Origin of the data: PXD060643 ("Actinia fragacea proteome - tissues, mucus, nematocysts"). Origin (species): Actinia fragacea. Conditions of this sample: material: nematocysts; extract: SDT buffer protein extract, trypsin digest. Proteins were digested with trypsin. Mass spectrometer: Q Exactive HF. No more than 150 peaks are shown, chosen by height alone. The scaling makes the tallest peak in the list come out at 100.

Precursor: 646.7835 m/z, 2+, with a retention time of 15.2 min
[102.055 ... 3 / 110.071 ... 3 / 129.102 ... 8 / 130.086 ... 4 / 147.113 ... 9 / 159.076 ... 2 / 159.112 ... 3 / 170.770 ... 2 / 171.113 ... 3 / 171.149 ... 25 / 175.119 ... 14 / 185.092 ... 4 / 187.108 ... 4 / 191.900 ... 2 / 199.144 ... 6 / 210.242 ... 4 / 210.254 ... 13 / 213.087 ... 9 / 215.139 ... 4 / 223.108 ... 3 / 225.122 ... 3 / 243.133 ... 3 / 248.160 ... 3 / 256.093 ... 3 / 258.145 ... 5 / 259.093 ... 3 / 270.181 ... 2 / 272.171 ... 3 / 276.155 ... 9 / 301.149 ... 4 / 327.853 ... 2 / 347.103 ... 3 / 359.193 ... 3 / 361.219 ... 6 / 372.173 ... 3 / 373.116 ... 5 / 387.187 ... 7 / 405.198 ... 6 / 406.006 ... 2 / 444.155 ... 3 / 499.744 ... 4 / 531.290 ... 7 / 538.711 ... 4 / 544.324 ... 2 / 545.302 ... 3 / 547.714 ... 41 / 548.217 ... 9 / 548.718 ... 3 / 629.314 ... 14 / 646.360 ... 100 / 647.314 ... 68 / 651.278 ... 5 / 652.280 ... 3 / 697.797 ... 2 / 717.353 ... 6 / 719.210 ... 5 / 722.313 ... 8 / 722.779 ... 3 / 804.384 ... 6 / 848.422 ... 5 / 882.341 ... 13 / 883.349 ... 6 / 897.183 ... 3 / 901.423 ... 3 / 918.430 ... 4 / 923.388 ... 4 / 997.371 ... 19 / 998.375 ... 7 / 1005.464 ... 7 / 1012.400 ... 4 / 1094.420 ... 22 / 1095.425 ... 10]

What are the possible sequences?
VVPDC[Carbamidomethyl]AC[Carbamidomethyl]DQTK (prob. 0.99)

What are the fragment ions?
y1-H2O: 129.10
y1-NH3: 130.09
y1: 147.11
a2: 171.15
internal PD-CO: 185.09
b2: 199.14
internal PD: 213.09
y2: 248.16
internal DC[Carbamidomethyl]A: 347.10
y3-NH3: 359.19
internal PDC[Carbamidomethyl]: 373.12
internal PDC[Carbamidomethyl]A: 444.16
y9-H2O^2+: 538.71
y9^2+: 547.71
y9^2+ 13C: 548.22
y9^2+ 13C2: 548.72
y5: 651.28
y5 13C: 652.28
internal PDC[Carbamidomethyl]AC[Carbamidomethyl]D: 719.21
y6: 722.31
y7: 882.34
y7 13C: 883.35
y8: 997.37
y8 13C: 998.38
y9: 1094.42
y9 13C: 1095.43

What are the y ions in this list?
y1, y2, y5, y6, y7, y8 and y9.

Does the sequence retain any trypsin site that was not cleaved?
No missed sites.

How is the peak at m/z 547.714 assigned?
That peak, m/z 547.714, is y9^2+: the last 9 residues (PDCACDQTK), charge 2+.